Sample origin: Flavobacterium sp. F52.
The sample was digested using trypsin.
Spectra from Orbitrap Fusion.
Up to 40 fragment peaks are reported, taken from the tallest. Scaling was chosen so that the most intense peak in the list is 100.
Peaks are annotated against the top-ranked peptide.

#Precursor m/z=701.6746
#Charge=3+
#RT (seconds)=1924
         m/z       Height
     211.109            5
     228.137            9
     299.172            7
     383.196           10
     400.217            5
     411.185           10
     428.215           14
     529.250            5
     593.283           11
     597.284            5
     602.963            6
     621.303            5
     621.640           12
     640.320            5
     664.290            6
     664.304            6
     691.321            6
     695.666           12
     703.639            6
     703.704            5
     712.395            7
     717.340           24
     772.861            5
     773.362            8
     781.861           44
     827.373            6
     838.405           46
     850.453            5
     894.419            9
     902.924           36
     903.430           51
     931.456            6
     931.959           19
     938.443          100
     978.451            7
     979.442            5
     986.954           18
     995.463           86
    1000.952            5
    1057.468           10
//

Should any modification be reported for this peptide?
No.

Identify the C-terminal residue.
K (lysine).

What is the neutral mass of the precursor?
2102.002 Da, the result of (m/z minus 1.00728) times 3.

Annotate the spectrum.
y5 at 597.284, y7 at 827.373, y9 at 1057.468, y10++ at 593.283, y12++ at 717.340, y13++ at 781.861, y14++ at 838.405, y15++ at 902.924, y16++ at 938.443, y17++ at 995.463, b3 at 299.172, b4 at 428.215, y13-H2O++ at 772.861, y15-NH3++ at 894.419, y17-NH3++ at 986.954, b2-NH3 at 211.109, b4-NH3 at 411.185, a4 at 400.217, prec-H2O+++ at 695.666, y13-H2O++ 13C at 773.362, y15++ 13C at 903.430

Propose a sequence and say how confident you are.
INAEIETFKTETESFSEK (confidence 99%)